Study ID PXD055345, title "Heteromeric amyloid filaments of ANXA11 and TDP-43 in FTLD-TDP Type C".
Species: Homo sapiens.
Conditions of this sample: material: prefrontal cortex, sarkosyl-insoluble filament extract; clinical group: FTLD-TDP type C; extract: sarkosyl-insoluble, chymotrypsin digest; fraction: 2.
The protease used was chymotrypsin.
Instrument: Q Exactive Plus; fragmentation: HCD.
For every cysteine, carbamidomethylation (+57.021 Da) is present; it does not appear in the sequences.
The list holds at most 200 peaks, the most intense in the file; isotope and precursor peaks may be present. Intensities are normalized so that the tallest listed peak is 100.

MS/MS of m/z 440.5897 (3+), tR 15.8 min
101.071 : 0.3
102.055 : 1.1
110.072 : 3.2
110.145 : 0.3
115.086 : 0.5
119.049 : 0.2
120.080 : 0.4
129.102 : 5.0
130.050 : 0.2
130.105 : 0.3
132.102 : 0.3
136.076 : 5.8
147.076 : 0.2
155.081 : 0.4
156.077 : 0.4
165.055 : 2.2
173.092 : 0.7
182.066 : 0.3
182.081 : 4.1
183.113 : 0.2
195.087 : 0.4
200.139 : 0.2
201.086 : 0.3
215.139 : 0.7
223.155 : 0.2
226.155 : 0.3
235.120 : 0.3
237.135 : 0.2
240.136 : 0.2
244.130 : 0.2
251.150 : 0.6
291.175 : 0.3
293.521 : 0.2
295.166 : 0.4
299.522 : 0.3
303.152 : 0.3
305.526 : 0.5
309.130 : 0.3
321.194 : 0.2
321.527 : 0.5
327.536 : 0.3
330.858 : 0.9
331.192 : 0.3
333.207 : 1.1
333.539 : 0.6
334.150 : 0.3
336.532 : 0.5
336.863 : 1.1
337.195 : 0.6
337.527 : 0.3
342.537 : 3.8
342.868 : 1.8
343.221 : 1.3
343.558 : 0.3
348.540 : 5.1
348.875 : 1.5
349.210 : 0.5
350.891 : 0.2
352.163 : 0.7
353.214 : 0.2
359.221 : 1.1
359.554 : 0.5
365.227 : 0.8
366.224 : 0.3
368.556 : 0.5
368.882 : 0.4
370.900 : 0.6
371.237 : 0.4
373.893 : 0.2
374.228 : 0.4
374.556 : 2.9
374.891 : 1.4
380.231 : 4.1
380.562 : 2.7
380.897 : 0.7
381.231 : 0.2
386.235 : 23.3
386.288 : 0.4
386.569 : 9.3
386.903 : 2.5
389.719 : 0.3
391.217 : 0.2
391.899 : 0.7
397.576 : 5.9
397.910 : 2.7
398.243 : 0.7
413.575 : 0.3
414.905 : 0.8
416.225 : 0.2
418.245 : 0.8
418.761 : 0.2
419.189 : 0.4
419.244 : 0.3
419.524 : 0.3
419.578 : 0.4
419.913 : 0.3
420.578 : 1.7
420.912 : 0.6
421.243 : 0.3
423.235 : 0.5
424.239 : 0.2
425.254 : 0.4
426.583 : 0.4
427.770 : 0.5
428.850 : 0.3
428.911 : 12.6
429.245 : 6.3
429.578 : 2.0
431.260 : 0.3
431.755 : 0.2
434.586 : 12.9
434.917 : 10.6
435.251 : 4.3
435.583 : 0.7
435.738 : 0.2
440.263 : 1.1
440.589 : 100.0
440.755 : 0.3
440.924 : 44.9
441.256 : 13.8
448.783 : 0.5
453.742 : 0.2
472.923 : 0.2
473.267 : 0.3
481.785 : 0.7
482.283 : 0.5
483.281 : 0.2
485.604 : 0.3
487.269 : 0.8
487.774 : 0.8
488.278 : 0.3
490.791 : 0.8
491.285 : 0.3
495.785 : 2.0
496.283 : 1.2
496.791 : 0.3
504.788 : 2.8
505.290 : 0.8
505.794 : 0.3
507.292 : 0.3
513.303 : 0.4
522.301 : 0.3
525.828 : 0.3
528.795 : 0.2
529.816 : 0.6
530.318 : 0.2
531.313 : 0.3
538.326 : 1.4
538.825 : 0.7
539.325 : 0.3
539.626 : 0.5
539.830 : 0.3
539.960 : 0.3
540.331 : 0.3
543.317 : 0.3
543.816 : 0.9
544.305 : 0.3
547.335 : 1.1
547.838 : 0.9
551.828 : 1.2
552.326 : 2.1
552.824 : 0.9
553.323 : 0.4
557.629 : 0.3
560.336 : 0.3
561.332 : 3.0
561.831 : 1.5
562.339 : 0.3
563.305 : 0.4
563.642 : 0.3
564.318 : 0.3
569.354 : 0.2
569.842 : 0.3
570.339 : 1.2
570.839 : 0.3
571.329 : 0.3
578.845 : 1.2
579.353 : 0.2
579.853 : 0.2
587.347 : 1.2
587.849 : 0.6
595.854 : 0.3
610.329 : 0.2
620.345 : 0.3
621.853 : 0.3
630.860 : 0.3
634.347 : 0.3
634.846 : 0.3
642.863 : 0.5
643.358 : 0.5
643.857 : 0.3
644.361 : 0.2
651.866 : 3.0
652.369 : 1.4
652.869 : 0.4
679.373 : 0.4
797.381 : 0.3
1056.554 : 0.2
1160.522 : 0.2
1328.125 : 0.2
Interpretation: EAKRRVRELY
Probability correct: 0.95
Mods: none | Molecular formula: C57H98N20O16 | Monoisotopic mass: 1318.7470 Da | Mass error: +0.2 ppm | Share of listed intensity explained: 58% | Organism: Homo sapiens | Observed mass: 1318.747 Da | Cleavage: one end was not made by the enzyme | Order taken from the database: K3-R4, V6-R7
Assignments: 440.589 precursor³⁺, 440.924 precursor³⁺+i, 441.256 precursor³⁺+2i, 434.586 precursor-H2O³⁺, 434.917 precursor-H2O³⁺+i, 397.576 y9³⁺, 136.076 Imm-Y, 435.251 precursor-H2O³⁺+2i, 182.081 y1, 561.332 b9-NH3²⁺, 504.788 b8-NH3²⁺, 397.910 y9³⁺+i, 561.831 b9-NH3²⁺+i, 587.347 y9-NH3²⁺, 551.828 y8-NH3²⁺, 102.055 a1, 505.290 b8-NH3²⁺+i, 418.245 y6²⁺, 398.243 y9³⁺+2i, 173.092 a2, 435.583 precursor-H2O³⁺+3i, 587.849 y9-NH3²⁺+i, 448.783 b7²⁺, 679.373 y5, 295.166 y2, 513.303 b8²⁺, 505.794 b8-NH3²⁺+2i, 560.336 y8²⁺, 569.842 b9²⁺, 595.854 y9²⁺, 201.086 b2, 321.194 b5²⁺, 373.893 y8³⁺